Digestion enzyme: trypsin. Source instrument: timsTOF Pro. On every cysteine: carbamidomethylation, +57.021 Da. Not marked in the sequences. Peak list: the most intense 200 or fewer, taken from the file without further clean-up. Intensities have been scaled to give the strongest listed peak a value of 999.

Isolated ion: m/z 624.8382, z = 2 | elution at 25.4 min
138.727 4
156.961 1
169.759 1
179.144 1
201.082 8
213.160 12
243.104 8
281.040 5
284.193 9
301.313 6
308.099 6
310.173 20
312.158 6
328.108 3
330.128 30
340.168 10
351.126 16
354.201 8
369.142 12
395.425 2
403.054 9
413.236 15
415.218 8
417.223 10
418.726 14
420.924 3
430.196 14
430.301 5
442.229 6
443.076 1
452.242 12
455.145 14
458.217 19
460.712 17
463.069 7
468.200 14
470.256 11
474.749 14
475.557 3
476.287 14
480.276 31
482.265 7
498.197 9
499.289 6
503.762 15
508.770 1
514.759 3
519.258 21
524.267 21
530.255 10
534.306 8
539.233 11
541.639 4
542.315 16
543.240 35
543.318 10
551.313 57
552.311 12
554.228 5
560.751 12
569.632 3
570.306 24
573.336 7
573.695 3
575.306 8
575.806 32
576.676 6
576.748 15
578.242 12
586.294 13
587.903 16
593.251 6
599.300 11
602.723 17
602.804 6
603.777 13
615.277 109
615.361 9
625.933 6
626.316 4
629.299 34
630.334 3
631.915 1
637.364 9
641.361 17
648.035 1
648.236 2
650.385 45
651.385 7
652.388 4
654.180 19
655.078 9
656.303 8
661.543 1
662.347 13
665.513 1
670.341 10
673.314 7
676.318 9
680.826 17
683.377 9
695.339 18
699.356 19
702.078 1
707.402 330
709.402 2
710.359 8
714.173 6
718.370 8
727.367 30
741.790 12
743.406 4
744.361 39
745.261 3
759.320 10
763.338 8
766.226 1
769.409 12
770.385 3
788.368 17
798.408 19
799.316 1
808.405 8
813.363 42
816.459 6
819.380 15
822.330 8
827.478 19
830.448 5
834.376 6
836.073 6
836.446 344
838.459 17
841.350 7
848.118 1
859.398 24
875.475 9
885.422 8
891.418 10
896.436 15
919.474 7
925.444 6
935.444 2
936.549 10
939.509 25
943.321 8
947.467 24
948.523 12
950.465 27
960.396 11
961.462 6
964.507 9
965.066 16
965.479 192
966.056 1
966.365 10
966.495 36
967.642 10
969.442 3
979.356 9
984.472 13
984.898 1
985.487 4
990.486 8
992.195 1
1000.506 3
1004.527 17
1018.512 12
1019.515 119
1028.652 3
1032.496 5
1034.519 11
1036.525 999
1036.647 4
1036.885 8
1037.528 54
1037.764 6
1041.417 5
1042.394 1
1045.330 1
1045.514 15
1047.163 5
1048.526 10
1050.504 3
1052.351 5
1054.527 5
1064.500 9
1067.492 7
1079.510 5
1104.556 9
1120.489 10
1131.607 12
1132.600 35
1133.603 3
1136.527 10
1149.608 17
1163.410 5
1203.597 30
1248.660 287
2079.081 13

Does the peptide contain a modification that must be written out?
No, nothing to report.

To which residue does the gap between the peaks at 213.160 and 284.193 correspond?
Taking the difference yields 71.033, in agreement with alanine (A), residue mass 71.037.

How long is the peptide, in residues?
A total of 12 residues.

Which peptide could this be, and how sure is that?
* VIAEEGVAGLYK | 99%

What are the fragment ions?
y2 at 310.173, y4 at 480.276, y5 at 551.313, y6 at 650.385, y7 at 707.402, y7++ at 354.201, y8 at 836.446, y8++ at 418.726, y9 at 965.479, y10 at 1036.525, y11 at 1149.608, y11++ at 575.306, b2 at 213.160, b3 at 284.193, b4 at 413.236, b6 at 599.300, b8 at 769.409, b10 at 939.509, y9-H2O at 947.467, y10-H2O at 1018.512, y10-NH3 at 1019.515, y11-H2O at 1131.607, y11-NH3 at 1132.600, b5-H2O at 524.267, b9-H2O at 808.405, AEE internal at 330.128, y5 isotope at 552.311, y6 isotope at 651.385, y6 2nd isotope at 652.388, y10 isotope at 1037.528, y11-NH3 isotope at 1133.603